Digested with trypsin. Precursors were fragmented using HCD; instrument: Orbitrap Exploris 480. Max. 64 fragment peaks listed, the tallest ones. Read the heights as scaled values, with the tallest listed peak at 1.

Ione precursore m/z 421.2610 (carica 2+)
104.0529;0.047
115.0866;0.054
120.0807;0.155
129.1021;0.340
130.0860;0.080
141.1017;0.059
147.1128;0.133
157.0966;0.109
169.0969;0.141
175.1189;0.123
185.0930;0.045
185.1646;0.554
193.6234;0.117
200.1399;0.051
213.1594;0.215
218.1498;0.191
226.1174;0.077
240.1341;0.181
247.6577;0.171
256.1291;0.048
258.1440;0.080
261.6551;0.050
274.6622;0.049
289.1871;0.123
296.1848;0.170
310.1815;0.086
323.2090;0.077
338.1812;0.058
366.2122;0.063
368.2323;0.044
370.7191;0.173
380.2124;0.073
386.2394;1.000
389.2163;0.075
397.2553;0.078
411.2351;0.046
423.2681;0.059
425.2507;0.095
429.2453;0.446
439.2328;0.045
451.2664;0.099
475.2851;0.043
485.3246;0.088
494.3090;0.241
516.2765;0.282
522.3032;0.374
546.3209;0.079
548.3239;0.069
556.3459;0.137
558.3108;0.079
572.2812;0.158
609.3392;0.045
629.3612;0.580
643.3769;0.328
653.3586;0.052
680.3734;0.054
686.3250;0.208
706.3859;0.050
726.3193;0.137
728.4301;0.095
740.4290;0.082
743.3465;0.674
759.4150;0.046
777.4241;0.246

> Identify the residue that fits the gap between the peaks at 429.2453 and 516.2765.
Difference 87.0312, in line with serine (S) (residue mass 87.0320).

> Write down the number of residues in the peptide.
The peptide has 8 residues.

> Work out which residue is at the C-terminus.
Lysine [K].

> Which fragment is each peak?
129.1021	y1-H2O
130.0860	y1-NH3
147.1128	y1
185.1646	a2
213.1594	b2
411.2351	y4-H2O
429.2453	y4
516.2765	y5
629.3612	y6
728.4301	y7

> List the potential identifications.
LVISPQGK (0.99)

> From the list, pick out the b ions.
b2.

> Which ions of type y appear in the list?
y1, y4, y5, y6 and y7.

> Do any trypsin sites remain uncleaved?
The peptide contains none.